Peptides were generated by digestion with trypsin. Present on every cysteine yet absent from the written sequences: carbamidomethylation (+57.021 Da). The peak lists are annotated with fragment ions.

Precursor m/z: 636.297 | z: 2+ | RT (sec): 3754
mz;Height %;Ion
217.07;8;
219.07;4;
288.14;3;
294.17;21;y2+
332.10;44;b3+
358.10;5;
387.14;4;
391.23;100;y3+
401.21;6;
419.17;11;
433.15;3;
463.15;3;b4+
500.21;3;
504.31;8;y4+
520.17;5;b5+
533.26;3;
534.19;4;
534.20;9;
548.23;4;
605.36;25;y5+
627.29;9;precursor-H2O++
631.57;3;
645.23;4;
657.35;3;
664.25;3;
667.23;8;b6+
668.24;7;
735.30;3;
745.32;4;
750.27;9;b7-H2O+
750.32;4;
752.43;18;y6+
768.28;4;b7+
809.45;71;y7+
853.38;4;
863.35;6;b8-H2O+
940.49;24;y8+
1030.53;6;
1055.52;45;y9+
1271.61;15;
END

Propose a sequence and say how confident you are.
SEDMGFTIPFK [very strong]